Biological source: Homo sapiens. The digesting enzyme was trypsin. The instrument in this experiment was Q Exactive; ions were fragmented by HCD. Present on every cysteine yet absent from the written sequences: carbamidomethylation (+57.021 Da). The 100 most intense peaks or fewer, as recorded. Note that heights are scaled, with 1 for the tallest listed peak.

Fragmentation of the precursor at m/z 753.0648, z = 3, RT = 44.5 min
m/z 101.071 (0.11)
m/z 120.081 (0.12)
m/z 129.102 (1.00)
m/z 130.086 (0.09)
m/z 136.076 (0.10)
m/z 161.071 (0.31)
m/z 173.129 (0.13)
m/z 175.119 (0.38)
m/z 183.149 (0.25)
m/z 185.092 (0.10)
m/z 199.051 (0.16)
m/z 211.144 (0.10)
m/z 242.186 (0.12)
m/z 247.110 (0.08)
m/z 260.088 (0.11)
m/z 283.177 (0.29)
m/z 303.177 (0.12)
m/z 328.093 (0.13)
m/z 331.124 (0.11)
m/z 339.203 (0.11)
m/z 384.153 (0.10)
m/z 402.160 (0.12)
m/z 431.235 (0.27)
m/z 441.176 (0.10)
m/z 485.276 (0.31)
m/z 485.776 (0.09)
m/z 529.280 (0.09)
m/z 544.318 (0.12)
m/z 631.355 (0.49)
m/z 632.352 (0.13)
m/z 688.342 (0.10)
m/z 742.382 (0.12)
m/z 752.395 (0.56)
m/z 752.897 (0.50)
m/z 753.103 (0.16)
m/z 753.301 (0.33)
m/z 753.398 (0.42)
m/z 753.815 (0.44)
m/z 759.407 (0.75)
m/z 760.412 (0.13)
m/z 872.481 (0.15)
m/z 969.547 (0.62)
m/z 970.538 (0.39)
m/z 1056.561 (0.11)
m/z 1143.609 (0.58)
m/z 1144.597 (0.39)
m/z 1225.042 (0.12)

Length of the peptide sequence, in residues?
Length: 20 residues.

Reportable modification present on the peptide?
Nope.

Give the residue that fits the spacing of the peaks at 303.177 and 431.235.
Taking the difference yields 128.058, in agreement with glutamine (Q), residue mass 128.059.

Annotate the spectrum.
y1 (175.119), y2 (303.177), y3 (431.235), y4 (544.318), y5 (631.355), y6 (759.407), y8 (969.547), y8++ (485.276), y10 (1143.609), b2 (242.186), y6-NH3 (742.382), int PL-CO (183.149), int SP (185.092), int PL (211.144), int PLQ (339.203), Imm-Q (101.071), y8++ isotope (485.776), y6 isotope (760.412)

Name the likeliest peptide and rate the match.
LKETIDNNSVSSPLQSLQQR (almost certain)

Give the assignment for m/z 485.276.
What appears at m/z 485.276 is y8++, namely the last 8 residues (PLQSLQQR), charge 2+.

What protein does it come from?
Eukaryotic translation initiation factor 3 subunit E (EIF3E, P60228), residues 192 to 211.

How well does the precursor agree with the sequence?
Since the calculated m/z is 753.0643, the error works out to +0.7 ppm.